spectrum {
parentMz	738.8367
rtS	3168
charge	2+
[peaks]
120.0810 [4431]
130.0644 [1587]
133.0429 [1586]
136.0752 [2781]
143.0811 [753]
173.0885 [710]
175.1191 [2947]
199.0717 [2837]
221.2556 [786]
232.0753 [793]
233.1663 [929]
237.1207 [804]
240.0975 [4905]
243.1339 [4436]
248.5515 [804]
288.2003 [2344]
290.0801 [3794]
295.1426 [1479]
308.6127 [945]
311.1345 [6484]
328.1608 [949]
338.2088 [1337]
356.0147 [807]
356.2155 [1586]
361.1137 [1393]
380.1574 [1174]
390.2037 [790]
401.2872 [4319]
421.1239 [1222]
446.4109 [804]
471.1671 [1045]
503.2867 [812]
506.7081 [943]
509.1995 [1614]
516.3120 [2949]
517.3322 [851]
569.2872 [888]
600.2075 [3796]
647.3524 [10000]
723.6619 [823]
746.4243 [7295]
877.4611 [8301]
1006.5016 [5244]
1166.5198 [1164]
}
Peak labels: 175.1191 y1 +R; 288.2003 y2 +L; 401.2872 y3 +I; 516.3120 y4 +D; 647.3524 y5 +M; 746.4243 y6 +V; 877.4611 y7 +M; 1006.5016 y8 +E; 1166.5198 y9 +C(+57.02); 240.0975 b2 +(-17.03)-QQ; 311.1345 b3 +A; 471.1671 b4 +C(+57.02); 600.2075 b5 +E; 232.0753 internal AC(+57.02); 290.0801 internal C(+57.02)E; 133.0429 immonium C(cam)
Proposed peptide: (-17.03)-QQAC(+57.02)EMVMDILR, secure, 99%
Elemental formula: C60H101N17O20S3
Monoisotopic mass: 1475.6571 Da
Protein: Far upstream element-binding protein 2 (KHSRP, Q92945)
Species: Homo sapiens
Residues whose order the peaks leave open: Q1-Q2

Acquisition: In terms of species, the sample is from Homo sapiens. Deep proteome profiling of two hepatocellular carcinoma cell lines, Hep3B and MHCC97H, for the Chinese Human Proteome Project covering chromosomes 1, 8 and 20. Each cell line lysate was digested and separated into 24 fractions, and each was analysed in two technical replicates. Experimental condition: run type: fraction series; strain: Hep3B; material: cells; health: hepatocellular carcinoma; method: Q Exactive, data-dependent LC-MS/MS; fraction: fraction 9. These are HCD spectra.